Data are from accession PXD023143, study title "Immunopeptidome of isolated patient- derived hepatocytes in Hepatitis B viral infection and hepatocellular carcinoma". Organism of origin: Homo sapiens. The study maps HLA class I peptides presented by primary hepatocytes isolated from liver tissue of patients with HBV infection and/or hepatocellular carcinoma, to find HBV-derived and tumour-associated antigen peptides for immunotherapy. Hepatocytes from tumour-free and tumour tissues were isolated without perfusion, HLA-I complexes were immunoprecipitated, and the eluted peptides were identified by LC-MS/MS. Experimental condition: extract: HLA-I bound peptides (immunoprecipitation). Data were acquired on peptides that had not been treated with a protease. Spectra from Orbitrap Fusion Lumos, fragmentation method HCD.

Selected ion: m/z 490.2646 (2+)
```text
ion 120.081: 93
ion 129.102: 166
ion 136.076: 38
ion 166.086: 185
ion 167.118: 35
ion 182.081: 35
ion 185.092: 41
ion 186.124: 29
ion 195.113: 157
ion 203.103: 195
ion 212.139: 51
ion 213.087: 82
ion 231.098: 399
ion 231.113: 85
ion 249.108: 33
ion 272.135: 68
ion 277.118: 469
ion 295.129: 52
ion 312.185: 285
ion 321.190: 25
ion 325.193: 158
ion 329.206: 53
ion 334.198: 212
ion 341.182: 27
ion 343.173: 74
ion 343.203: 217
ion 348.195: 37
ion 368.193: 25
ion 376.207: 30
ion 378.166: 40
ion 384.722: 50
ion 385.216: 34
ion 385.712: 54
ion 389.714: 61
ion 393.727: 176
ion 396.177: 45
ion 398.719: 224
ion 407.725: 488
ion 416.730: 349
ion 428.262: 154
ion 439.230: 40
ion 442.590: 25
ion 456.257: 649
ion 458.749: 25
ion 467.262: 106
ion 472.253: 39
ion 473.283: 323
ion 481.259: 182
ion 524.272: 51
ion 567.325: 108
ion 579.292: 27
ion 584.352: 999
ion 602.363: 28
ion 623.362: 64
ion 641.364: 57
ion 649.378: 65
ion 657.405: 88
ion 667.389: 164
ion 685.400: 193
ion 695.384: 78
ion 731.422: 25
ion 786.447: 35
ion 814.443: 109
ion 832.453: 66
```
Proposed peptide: RDALKTEF
Est. probability: 0.99
Formula: C43H70N12O14
Mass error: +1.2 ppm
Explained intensity: 65%
Bond coverage: 6 of 7
Observed mass: 978.515 Da
Annotation: [(166.086, "y1"), (295.129, "y2"), (396.177, "y3"), (524.272, "y4"), (272.135, "b2"), (343.173, "b3"), (456.257, "b4"), (584.352, "b5"), (685.400, "b6"), (343.203, "b6^2"), (814.443, "b7"), (407.725, "b7^2"), (277.118, "y2-H2O"), (378.166, "y3-H2O"), (439.230, "b4-NH3"), (567.325, "b5-NH3"), (667.389, "b6-H2O"), (334.198, "b6-H2O^2"), (398.719, "b7-H2O^2"), (428.262, "a4"), (657.405, "a6"), (786.447, "a7"), (481.259, "precursor-H2O^2"), (203.103, "TE-CO internal"), (213.087, "TE-H2O internal"), (231.098, "TE internal"), (120.081, "imm(F)")]